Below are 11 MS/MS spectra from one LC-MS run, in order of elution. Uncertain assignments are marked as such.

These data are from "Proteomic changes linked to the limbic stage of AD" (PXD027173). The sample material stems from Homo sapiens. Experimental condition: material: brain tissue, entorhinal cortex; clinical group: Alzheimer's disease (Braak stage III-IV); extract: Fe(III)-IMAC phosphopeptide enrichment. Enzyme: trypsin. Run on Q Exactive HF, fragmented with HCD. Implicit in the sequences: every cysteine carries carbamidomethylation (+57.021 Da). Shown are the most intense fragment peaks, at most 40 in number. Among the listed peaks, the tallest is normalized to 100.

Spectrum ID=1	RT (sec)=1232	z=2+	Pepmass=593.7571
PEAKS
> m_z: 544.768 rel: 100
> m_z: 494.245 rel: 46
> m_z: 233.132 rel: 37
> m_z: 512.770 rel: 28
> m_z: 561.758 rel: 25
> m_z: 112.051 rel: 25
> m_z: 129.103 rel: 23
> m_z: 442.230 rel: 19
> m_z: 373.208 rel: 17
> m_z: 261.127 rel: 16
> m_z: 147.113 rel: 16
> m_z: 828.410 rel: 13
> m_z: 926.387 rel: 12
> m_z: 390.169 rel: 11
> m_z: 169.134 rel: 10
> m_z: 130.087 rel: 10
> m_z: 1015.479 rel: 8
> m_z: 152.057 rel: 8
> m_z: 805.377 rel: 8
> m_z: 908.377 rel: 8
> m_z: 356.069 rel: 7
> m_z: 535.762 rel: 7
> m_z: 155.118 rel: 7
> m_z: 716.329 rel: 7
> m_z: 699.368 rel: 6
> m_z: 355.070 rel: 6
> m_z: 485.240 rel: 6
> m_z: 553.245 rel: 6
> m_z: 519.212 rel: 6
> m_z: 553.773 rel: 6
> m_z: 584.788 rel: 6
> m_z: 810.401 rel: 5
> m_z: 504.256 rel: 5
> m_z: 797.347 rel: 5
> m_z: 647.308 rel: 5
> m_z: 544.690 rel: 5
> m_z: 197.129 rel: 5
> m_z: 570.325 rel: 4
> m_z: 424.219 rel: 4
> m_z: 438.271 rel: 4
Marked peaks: 129.103 y1-H2O; 130.087 y1-NH3; 147.113 y1; 197.129 b2-CH4SO; 233.132 a2; 261.127 b2; 373.208 y3; 390.169 b3; 442.230 y4-H3PO4; 519.212 b4; 544.768 p-H3PO4(2+); 561.758 p-CH4SO(2+); 570.325 y5-H3PO4; 647.308 b5; 699.368 y6-H3PO4; 716.329 b6-H3PO4; 797.347 y6; 828.410 y7-H3PO4; 908.377 y7-H2O; 926.387 y7
Interpretation: M(ox)LEEKS(ph)PEK (99%)

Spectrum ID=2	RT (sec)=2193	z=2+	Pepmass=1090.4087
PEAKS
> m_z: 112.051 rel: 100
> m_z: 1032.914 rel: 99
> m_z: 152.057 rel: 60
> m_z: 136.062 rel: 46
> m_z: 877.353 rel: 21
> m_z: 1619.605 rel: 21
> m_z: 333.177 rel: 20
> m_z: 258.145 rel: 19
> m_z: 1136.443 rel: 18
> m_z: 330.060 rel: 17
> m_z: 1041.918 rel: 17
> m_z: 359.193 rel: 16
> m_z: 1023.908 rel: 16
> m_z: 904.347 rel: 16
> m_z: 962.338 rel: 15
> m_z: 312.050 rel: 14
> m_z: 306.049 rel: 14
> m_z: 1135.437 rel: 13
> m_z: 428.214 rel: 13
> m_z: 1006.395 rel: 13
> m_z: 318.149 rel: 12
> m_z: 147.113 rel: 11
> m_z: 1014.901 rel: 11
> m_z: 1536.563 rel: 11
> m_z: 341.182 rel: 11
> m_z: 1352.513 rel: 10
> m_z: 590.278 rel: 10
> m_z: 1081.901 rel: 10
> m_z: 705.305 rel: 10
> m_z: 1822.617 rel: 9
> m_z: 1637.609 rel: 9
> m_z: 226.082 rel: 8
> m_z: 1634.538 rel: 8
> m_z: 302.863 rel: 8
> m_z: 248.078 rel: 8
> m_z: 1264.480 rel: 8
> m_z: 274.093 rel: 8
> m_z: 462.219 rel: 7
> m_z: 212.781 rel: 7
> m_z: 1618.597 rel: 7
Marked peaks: 147.113 y1; 258.145 b3; 333.177 y3; 341.182 b4-H2O; 359.193 b4; 428.214 b5-H2O; 462.219 y4; 590.278 y5; 705.305 y6; 877.353 y8; 1006.395 y9; 1081.901 p-NH3(2+); 1135.437 y10; 1136.443 y10+i; 1264.480 y11
Interpretation: TGVTSTS(ph)DSEEEGDDQEGEK (40%); alternatively TGVTS(ph)TSDSEEEGDDQEGEK (25%); alternatively TGVTSTSDS(ph)EEEGDDQEGEK (15%); alternatively TGVTST(ph)SDSEEEGDDQEGEK (15%)

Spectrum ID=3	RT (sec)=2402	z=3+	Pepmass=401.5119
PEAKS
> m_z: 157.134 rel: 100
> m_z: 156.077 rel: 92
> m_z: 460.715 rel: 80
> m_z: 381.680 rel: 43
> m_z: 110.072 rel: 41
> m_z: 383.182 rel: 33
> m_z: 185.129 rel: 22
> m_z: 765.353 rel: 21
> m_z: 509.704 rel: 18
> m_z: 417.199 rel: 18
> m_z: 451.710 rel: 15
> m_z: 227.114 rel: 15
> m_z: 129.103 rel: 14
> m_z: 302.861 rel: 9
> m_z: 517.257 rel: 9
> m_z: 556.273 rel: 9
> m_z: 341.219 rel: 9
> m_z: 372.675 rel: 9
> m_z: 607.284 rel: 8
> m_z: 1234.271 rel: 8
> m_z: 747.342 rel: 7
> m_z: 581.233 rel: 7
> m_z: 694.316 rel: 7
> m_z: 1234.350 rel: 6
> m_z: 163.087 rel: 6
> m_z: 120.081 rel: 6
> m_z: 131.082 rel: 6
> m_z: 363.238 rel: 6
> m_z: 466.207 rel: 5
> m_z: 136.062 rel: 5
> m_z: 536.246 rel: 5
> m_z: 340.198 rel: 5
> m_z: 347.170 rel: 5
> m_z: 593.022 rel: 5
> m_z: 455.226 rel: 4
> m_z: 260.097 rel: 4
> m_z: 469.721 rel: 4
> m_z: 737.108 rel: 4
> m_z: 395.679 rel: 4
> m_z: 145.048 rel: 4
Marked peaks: 110.072 immonium H; 156.077 y1; 157.134 a2; 185.129 b2; 227.114 y2; 340.198 y3; 347.170 y6(2+); 381.680 y7-H3PO4(2+); 383.182 b8-H3PO4(2+); 417.199 y8-H3PO4(2+); 455.226 y4; 460.715 y9-H3PO4(2+); 509.704 y9(2+); 517.257 y10-H3PO4(2+); 556.273 y5; 765.353 b8-H3PO4
Interpretation: ALSAS(ph)HTDLAH (99%)

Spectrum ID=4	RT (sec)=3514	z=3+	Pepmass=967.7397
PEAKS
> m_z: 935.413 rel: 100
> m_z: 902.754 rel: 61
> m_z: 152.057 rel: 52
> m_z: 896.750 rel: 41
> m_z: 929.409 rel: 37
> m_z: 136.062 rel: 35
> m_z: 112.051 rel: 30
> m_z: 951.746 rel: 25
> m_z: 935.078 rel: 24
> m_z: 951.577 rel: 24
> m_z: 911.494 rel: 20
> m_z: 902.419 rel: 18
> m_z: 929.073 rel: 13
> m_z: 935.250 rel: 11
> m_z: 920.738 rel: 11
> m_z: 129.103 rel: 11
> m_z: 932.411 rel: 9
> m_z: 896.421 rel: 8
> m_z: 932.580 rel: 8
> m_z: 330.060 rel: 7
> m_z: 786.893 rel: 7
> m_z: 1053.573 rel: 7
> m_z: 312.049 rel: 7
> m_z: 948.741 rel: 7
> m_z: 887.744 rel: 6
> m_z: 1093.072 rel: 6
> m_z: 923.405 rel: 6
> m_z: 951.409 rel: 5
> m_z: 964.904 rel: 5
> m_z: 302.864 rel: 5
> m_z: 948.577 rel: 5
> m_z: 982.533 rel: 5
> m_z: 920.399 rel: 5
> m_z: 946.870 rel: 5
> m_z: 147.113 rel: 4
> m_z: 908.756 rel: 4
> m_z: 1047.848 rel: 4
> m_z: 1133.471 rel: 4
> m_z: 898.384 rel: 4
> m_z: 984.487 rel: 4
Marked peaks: 786.893 y15-H3PO4(2+); 911.494 y8; 935.078 p-H3PO4(3+); 946.870 b18-H3PO4(2+); 982.533 y9; 1053.573 y10; 1133.471 b11-H3PO4
Interpretation: S(ph)RDESASETSTPSEHS(ph)AAPSPQVEVR (20%); alternatively SRDESASETST(ph)PSEHS(ph)AAPSPQVEVR (5%); alternatively S(ph)RDESASETSTPS(ph)EHSAAPSPQVEVR (5%); alternatively SRDES(ph)ASETSTPSEHS(ph)AAPSPQVEVR (5%)

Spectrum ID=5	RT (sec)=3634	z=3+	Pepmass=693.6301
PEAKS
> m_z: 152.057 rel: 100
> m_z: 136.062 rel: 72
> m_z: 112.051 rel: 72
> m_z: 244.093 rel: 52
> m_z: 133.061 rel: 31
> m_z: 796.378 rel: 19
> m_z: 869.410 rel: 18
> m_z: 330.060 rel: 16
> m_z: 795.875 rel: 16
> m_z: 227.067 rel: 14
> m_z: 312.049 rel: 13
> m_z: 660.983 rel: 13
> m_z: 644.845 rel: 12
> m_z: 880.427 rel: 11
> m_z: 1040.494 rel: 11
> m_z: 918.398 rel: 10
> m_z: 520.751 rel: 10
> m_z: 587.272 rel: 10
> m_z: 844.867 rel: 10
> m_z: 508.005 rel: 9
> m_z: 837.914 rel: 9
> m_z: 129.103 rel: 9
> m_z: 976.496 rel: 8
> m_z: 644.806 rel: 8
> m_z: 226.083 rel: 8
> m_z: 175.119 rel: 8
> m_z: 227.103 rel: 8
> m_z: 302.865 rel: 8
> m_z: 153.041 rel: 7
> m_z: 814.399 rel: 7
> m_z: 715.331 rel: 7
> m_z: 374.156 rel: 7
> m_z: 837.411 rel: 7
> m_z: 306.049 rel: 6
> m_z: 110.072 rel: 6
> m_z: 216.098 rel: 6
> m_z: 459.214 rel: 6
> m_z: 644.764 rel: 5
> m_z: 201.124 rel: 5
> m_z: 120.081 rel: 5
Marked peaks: 110.072 immonium H; 120.081 immonium F; 175.119 y1; 216.098 a2; 226.083 b2-H2O; 227.067 b2-NH3; 244.093 b2; 459.214 y3; 520.751 y8(2+); 587.272 y4; 715.331 y5; 795.875 y14-H3PO4(2+); 796.378 y14-H3PO4(2+)+i; 814.399 y6; 844.867 y14(2+); 869.410 y15-H3PO4(2+); 918.398 y15(2+); 976.496 y8-CH4SO; 1040.494 y8
Interpretation: DQFGSS(ph)HSLPEVQQHM(ox)R (35%); alternatively DQFGSSHS(ph)LPEVQQHM(ox)R (35%); alternatively DQFGS(ph)SHSLPEVQQHM(ox)R (30%)

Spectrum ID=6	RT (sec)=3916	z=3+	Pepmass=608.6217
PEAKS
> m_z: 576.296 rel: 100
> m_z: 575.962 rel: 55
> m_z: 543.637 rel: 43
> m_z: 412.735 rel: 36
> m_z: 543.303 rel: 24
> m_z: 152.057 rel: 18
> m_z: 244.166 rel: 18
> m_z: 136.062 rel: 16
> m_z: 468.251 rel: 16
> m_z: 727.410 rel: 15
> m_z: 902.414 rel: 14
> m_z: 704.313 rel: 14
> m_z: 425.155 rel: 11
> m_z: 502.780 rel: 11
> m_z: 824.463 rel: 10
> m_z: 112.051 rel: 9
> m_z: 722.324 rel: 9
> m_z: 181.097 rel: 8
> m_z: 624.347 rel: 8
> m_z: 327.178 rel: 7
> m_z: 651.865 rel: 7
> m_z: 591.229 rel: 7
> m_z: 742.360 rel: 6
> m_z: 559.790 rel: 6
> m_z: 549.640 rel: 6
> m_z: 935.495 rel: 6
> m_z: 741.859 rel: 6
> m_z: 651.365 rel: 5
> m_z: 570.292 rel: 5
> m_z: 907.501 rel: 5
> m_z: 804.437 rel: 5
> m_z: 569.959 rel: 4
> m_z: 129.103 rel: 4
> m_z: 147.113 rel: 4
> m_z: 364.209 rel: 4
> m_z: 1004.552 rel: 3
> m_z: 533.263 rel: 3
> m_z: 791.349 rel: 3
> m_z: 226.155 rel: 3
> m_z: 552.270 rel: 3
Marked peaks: 129.103 y1-H2O; 147.113 y1; 226.155 y2-H2O; 244.166 y2; 327.178 b3-H3PO4; 364.209 y6(2+); 412.735 y7(2+); 425.155 b3; 502.780 y9-H3PO4(2+); 575.962 p-H3PO4(3+); 576.296 p-H3PO4(3+)+i; 591.229 b5-H2O; 624.347 b6-H3PO4; 651.365 y12-H3PO4(2+); 651.865 y12-H3PO4(2+)+i; 704.313 b6-H2O; 722.324 b6; 727.410 y6; 741.859 b13-H3PO4(2+); 742.360 y13-NH3(2+); 824.463 y7; 902.414 b8-H3PO4; 907.501 y8-H3PO4; 1004.552 y9-H3PO4
Interpretation: S(ph)RTPSLPT(ph)PPTREPK (70%); alternatively SRT(ph)PSLPT(ph)PPTREPK (25%)

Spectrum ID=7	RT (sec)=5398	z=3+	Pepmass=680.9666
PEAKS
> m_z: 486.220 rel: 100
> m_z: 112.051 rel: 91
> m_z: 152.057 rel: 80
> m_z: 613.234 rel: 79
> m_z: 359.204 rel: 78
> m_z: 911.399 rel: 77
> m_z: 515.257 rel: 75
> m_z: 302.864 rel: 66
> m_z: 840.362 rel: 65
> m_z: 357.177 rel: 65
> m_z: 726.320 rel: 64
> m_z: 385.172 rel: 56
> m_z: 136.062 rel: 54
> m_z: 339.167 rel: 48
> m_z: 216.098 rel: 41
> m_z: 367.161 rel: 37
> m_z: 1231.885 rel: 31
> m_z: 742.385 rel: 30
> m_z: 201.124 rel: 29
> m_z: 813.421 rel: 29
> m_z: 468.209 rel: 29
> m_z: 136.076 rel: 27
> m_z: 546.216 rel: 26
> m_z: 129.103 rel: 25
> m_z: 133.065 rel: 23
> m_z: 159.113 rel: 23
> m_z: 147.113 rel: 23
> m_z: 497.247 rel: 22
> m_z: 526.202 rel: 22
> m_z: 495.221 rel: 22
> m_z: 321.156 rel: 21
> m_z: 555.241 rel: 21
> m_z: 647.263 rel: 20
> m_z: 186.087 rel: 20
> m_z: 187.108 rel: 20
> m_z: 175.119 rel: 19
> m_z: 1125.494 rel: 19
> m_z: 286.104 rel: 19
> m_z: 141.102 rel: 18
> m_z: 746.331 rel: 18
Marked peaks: 159.113 int(SV-CO); 175.119 y1; 186.087 int(AN); 187.108 int(SV); 201.124 int(VT); 216.098 int(SQ); 286.104 b3; 357.177 a4; 359.204 y3; 367.161 b4-H2O; 385.172 b4; 468.209 b5-H2O; 486.220 b5; 515.257 y5-H3PO4; 526.202 y4; 555.241 b6-H2O; 613.234 y5; 726.320 y6; 742.385 y7-H3PO4; 813.421 y8-H3PO4; 840.362 y7; 911.399 y8; 1125.494 y10
Interpretation: (pyro)-QSSVTSQSQDVANLSS(ph)PSR (98%)

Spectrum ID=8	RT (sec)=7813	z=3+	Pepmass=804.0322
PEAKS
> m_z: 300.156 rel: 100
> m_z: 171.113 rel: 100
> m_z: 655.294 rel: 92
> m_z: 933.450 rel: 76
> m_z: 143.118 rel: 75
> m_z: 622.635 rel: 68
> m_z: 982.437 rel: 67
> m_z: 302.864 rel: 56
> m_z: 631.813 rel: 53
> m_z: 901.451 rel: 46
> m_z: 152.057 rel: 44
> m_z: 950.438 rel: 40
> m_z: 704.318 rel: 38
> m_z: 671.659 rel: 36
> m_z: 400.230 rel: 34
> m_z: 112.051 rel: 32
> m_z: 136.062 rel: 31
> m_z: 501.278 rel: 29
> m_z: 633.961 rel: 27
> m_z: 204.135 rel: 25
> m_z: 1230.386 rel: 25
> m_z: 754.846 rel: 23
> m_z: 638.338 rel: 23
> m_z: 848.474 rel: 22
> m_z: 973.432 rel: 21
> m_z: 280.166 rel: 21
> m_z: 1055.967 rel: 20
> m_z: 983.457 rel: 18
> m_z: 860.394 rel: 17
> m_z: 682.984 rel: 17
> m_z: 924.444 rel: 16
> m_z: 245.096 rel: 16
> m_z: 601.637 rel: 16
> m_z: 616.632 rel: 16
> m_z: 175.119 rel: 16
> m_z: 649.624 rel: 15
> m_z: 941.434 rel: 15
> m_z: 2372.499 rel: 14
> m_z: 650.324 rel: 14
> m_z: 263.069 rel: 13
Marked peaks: 143.118 a2; 171.113 b2; 175.119 y1; 245.096 int(PM(ox)); 263.069 int(DM(ox)); 300.156 b3; 400.230 y3; 501.278 y4; 638.338 y5; 704.318 y17(3+); 848.474 y7; 860.394 y14(2+); 933.450 y16-H3PO4(2+); 950.438 y16-CH4SO(2+); 973.432 y16-H2O(2+); 982.437 y16(2+); 1055.967 y17(2+)
Interpretation: GLEFPM(ox)TDLDM(ox)LS(ph)PIHTPQR (85%)

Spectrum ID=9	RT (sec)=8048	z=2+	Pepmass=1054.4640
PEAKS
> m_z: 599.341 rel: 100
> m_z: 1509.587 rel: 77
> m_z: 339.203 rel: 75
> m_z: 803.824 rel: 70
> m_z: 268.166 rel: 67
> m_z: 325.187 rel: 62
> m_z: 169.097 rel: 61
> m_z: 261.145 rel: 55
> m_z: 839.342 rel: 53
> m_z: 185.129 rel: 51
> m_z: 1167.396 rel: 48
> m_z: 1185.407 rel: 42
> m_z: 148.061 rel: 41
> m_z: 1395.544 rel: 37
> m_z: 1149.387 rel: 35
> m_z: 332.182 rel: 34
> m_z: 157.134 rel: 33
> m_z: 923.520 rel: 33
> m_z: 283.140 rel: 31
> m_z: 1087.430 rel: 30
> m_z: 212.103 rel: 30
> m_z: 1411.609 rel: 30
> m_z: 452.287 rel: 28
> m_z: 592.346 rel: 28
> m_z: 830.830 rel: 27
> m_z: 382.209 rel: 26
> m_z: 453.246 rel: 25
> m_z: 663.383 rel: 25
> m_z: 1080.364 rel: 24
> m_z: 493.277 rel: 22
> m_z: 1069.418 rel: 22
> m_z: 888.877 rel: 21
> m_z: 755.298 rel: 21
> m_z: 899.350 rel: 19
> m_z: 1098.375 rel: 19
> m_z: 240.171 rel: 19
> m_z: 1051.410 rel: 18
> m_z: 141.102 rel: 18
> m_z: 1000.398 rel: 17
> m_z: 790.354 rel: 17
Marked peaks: 141.102 int(PA-CO); 148.061 y1; 157.134 int(AL-CO); 169.097 int(PA); 185.129 int(AL); 212.103 int(NP); 261.145 y2; 268.166 int(PAV); 283.140 int(NPA); 325.187 int(PIN); 332.182 y3; 339.203 int(PAVA); 382.209 int(NPAV); 452.287 int(PAVAL); 493.277 int(PINPA); 592.346 int(PINPAV); 599.341 y6; 899.350 b11-H3PO4; 923.520 y9; 1000.398 b12-H3PO4; 1080.364 b12-H2O; 1087.430 b13-H3PO4; 1098.375 b12; 1167.396 b13-H2O; 1185.407 b13; 1395.544 b15; 1411.609 b16-H3PO4; 1509.587 b16
Interpretation: EAAGGNDS(ph)SGATSPINPAVALE (55%); alternatively EAAGGNDSS(ph)GATSPINPAVALE (35%)

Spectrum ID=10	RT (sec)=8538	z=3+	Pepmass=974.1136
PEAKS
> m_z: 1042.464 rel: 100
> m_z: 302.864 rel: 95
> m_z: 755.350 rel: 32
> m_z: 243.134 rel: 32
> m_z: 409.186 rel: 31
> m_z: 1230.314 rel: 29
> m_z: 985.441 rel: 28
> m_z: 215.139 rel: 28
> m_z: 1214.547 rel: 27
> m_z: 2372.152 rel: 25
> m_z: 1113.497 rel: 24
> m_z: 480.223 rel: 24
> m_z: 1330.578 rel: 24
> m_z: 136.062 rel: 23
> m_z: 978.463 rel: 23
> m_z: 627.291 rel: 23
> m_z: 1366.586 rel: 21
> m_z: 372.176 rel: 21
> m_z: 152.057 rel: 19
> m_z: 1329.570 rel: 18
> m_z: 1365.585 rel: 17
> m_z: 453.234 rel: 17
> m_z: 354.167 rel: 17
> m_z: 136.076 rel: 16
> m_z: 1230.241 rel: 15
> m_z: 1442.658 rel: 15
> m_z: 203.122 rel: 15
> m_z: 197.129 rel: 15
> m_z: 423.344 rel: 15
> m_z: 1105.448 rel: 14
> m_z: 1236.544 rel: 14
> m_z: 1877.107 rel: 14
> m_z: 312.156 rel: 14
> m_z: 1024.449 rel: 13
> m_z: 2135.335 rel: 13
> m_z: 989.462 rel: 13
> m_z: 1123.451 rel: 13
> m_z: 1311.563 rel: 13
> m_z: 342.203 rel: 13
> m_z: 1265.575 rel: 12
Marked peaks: 215.139 a2; 243.134 b2; 342.203 int(IEV); 354.167 b3-H2O; 372.176 b3; 409.186 y3; 453.234 b4-H2O; 480.223 y4; 627.291 y5; 755.350 y6; 978.463 y9-CH4SO; 985.441 y8; 1024.449 y9-H2O; 1042.464 y9; 1105.448 b10-H2O; 1113.497 y10; 1123.451 b10; 1214.547 y11; 1236.544 b11; 1265.575 y12-CH4SO; 1311.563 y12-H2O; 1329.570 y12; 1330.578 y12+i; 1365.585 b12; 1366.586 b12+i; 1442.658 y13
Interpretation: EIEVDSS(ph)PSVLEILDTAGTEQFASM(ox)R (80%); alternatively EIEVDS(ph)SPSVLEILDTAGTEQFASM(ox)R (15%); alternatively EIEVDSSPS(ph)VLEILDTAGTEQFASM(ox)R (5%)

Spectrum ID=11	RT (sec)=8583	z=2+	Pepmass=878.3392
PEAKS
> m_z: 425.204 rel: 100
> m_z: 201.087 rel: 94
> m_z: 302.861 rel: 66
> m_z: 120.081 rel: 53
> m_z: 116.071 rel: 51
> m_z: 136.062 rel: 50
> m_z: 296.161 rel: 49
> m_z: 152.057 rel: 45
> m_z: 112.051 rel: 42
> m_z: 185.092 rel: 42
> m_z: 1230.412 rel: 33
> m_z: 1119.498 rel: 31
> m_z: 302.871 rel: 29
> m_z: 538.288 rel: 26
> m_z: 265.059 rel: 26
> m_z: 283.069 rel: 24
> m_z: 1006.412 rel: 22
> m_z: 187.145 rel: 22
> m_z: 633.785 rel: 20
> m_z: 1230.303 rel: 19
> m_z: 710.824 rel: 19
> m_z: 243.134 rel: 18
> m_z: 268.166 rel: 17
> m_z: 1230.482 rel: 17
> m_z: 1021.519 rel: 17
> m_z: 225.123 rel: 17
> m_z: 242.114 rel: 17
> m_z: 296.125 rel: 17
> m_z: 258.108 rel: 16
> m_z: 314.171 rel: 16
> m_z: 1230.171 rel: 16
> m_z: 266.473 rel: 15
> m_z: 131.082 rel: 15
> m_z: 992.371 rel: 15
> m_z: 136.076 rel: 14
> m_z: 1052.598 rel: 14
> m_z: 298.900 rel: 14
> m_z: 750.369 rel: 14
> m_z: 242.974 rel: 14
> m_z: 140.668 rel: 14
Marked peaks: 116.071 y1; 185.092 y2-H3PO4; 225.123 b2; 265.059 y2-H2O; 268.166 a3; 283.069 y2; 296.161 b3; 314.171 int(LAE); 425.204 b4; 538.288 b5; 750.369 b7-H2O
Interpretation: (pyro)-QLAELETEDGM(ox)QES(ph)P (90%)